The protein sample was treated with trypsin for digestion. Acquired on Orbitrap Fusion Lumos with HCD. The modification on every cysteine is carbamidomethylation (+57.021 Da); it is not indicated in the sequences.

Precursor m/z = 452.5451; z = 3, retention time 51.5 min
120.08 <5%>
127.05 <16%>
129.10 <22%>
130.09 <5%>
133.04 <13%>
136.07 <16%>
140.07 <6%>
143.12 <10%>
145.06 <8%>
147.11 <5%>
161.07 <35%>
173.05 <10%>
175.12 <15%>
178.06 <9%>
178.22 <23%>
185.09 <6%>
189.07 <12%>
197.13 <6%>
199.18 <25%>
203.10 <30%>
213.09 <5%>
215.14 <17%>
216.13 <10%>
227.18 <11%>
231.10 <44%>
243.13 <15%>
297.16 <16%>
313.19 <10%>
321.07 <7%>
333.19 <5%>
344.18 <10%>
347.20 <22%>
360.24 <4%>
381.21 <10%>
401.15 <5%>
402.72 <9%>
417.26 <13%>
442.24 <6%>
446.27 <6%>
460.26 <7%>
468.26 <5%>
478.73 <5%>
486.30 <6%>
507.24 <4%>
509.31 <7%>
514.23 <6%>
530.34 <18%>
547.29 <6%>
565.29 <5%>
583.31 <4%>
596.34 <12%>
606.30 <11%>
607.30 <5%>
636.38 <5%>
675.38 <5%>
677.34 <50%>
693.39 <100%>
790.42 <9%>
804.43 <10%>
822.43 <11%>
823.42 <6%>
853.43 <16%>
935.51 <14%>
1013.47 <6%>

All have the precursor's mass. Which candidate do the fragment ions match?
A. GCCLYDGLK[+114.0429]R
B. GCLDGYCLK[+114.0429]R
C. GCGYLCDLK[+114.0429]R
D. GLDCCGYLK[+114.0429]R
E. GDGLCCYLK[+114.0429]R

Pick E, GDGLCCYLK[+114.0429]R. Matched b and y ion counts: 3 for A, 4 for B, 3 for C, 5 for D and 9 for E.

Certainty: 0.99
Fragment annotation: Imm-C(cam) = 133.04 | Imm-Y = 136.07 | a2 = 145.06 | b2 = 173.05 | y1 = 175.12 | y4(2+) = 347.20 | y2 = 417.26 | y6(2+) = 507.24 | y3 = 530.34 | y4 = 693.39 | y5 = 853.43 | y6 = 1013.47
Another precursor seems to contribute: GMTELEPSKFSK, charge 3, m/z 451.90; its peaks: y1 = 147.11 | b2 = 189.07 | y3 = 381.21 | y4 = 509.31 | y5 = 596.34 | y7 = 822.43 | y8 = 935.51